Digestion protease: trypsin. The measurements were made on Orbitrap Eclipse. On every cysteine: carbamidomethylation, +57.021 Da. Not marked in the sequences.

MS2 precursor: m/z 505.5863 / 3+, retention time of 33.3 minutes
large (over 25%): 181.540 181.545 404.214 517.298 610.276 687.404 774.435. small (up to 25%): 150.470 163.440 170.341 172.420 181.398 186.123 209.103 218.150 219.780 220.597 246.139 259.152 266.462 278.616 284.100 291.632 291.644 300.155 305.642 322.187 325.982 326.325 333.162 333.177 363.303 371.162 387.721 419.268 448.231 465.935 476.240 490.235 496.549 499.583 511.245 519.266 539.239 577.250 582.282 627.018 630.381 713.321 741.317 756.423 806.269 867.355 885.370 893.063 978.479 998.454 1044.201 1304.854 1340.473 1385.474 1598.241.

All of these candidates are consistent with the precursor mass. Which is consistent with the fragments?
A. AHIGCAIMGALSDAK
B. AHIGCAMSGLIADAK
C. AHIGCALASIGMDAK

B fits best. Match counts for b and y ions: 7 for A, 18 for B and 7 for C.

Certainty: 99%
Interpreted peaks: [(209.103, "b2"), (218.150, "y2"), (259.152, "y5^2"), (300.155, "internal IAD"), (305.642, "b6^2"), (322.187, "b3"), (333.177, "y3"), (371.162, "b7^2"), (387.721, "y8^2"), (404.214, "y4"), (499.583, "precursor-18^3"), (511.245, "a5"), (517.298, "y5"), (539.239, "b5"), (582.282, "a6"), (610.276, "b6"), (630.381, "y6"), (687.404, "y7"), (713.321, "a7"), (741.317, "b7"), (756.423, "y8-18"), (774.435, "y8"), (867.355, "b9-18"), (885.370, "b9"), (998.454, "b10")]